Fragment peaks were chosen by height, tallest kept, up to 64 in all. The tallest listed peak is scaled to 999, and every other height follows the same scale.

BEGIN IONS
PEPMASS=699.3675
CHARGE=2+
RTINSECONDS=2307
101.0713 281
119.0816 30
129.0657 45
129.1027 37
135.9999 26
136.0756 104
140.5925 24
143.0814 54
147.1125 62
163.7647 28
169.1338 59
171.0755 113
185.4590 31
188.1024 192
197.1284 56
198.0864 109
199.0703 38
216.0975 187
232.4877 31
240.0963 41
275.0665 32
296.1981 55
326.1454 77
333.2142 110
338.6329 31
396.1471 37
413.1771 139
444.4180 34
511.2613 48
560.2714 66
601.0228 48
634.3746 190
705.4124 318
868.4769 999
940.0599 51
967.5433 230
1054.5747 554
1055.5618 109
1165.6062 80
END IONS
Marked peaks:
mz,ion
868.48,y8
1054.57,y10
705.41,y7
101.07,immonium Q
967.54,y9
188.10,a2
634.37,y6
216.10,b2
413.18,b4-H2O
333.21,y3
198.09,b2-H2O
136.08,immonium Y
1165.61,y11-NH3
326.15,b3-H2O
147.11,y1
199.07,b2-NH3
129.10,y1-H2O
First choice: NTQSVYASTLSVK (confidence 99%)
Modifications: none; Chemical formula: C60H100N16O22; Error: +0.5 ppm; Share of listed intensity explained: 78%; Cleavages seen: 8 of 12; Order not shown by the fragments: N1-T2, S8-L10, S11-V12

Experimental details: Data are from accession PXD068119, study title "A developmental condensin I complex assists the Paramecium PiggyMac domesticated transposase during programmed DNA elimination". Sample species: Paramecium tetraurelia. Digestion protease: trypsin. Spectra from timsTOF Pro 2.